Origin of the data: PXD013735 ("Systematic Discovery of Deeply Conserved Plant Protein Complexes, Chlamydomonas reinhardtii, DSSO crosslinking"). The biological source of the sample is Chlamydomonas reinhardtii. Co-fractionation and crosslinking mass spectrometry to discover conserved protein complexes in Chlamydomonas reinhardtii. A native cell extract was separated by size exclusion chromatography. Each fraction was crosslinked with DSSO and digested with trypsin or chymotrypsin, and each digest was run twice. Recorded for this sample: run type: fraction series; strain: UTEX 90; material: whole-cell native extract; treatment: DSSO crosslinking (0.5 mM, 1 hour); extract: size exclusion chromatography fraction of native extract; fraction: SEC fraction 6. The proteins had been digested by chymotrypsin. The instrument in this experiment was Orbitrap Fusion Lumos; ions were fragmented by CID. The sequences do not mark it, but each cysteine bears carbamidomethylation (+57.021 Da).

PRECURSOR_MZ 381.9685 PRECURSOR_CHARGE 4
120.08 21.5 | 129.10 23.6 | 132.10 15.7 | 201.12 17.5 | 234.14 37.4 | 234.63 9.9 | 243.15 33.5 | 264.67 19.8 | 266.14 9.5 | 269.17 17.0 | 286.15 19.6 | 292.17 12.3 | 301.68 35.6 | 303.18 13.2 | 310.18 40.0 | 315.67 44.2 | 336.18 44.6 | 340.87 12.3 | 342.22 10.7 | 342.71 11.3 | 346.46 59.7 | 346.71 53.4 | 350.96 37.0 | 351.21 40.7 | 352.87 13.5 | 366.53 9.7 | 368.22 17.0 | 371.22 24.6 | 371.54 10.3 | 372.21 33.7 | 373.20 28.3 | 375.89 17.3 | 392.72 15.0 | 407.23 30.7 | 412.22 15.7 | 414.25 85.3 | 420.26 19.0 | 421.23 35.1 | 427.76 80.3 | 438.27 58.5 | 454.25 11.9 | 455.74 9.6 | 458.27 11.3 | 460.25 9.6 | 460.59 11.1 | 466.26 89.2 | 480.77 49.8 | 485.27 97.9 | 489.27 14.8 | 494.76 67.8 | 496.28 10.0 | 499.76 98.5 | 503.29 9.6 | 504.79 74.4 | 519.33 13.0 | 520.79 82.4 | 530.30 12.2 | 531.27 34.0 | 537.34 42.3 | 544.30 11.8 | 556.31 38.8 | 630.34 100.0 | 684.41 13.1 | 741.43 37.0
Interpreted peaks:
120.08  F immonium
129.10  y1-H2O
234.14  b4-H2O^2+
234.63  b4-NH3^2+
243.15  b4^2+
269.17  y4^2+
286.15  b2
292.17  y2-H2O
310.18  y2
336.18  b6^2+
342.71  y5^2+
371.22  y6^2+
392.72  b7^2+
412.22  b8-H2O^2+
414.25  b3
420.26  y3-H2O
421.23  b8^2+
427.76  y7^2+
438.27  y3
460.25  b12^3+
460.59  b12^3+ M+1
494.76  b9^2+
519.33  y4-H2O
520.79  y9^2+
537.34  y4
544.30  b10^2+
684.41  y5
741.43  y6
Top hit: REKAADIGFVKYK
Estimated confidence: 99%
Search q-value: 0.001; Protein: Uncharacterized protein (CHLRE_08g358556v5, A8JIE5); Residues: 44-56; Organism: Chlamydomonas reinhardtii; Measured neutral mass: 1523.845 Da